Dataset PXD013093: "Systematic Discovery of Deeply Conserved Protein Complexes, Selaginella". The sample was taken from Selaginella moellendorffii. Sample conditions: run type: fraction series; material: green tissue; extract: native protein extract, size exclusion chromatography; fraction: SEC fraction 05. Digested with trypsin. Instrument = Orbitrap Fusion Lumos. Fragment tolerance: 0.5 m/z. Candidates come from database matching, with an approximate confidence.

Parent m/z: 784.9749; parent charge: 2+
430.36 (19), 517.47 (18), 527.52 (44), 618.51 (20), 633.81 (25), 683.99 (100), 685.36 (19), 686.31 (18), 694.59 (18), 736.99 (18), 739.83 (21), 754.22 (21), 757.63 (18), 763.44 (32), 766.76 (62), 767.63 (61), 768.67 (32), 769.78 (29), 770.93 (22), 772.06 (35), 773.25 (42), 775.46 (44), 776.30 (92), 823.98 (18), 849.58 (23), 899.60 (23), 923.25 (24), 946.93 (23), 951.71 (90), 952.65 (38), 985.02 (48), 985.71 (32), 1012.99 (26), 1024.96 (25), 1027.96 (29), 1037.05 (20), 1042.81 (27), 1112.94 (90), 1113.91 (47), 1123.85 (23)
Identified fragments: 430.36 is y4; 527.52 is y5 +P; 739.83 is y7 +LV; 1112.94 is y10 +PLY; 1042.81 is b10; 776.30 is parent-H2O(2+); 1113.91 is y10 13C
Proposed peptide: ALGNTPLYLVPLGIK [probable, 90%]
Chemical formula: C75H125N17O19
Calculated mass: 1567.9338 Da
Precursor mass error: +0.9 ppm
Neutral mass: 1567.935 Da